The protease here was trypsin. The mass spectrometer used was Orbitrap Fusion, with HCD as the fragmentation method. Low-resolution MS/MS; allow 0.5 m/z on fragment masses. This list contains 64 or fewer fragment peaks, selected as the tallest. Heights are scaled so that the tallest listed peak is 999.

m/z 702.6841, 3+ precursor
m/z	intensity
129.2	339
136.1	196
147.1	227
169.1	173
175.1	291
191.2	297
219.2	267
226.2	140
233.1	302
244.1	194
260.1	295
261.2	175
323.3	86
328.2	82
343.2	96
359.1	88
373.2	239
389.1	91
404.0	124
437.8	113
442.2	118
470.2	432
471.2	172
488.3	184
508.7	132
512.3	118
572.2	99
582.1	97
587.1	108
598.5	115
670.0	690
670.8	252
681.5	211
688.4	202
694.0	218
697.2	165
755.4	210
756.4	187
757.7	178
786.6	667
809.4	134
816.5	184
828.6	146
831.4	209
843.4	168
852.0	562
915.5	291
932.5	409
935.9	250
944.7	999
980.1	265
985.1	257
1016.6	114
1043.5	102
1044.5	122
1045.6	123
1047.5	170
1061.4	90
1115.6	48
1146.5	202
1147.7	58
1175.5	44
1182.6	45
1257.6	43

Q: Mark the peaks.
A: [(175.1, "y1"), (373.2, "y3"), (488.3, "y4"), (688.4, "y6"), (816.5, "y7"), (915.5, "y8"), (1016.6, "y9"), (508.7, "y9 2+"), (1115.6, "y10"), (786.6, "y14 2+"), (852.0, "y15 2+"), (944.7, "y17 2+"), (980.1, "y18 2+"), (219.2, "b2"), (404.0, "b4"), (191.2, "a2")]

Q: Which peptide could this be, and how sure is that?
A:
* M[Oxidation]AGQMGNERVTVQSLDVVR	almost certain